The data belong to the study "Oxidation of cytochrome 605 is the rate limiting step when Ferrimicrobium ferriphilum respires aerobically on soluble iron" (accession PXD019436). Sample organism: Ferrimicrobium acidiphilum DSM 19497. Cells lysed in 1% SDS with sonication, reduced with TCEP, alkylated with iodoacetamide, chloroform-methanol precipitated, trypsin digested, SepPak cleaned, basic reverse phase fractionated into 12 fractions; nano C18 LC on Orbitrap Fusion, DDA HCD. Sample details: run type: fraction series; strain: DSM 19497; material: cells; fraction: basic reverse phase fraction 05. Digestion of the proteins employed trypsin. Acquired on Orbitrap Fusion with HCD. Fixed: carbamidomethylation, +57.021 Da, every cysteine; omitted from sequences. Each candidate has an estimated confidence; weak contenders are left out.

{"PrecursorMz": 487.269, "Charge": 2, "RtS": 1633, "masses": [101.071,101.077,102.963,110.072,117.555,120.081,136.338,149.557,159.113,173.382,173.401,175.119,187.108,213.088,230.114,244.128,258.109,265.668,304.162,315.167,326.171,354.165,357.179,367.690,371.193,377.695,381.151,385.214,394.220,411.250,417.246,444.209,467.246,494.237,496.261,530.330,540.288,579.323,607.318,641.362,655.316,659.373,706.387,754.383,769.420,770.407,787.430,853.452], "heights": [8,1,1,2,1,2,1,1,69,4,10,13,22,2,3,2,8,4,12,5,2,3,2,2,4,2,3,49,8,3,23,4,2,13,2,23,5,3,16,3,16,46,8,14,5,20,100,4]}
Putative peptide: SVQQ(deam)ILQ(deam)R, very strong
Theoretical neutral mass: 972.5240 Da
Matched intensity: 67%
Protein: ATP synthase subunit beta (atpD1, A0A0D8FYN2)
Protein positions: 380-387
Order taken from the database: S1-V2
Explained peaks: [(101.071, "immonium Q"), (159.113, "a2"), (175.119, "y1"), (187.108, "b2"), (230.114, "QQ(deam)-CO internal"), (258.109, "QQ(deam) internal"), (265.668, "y4++"), (304.162, "y2"), (315.167, "b3"), (357.179, "VQQ(deam) internal"), (371.193, "QQ(deam)I internal"), (394.220, "y6++"), (417.246, "y3"), (444.209, "b4"), (530.330, "y4"), (659.373, "y5"), (770.407, "y6-NH3"), (787.430, "y6")]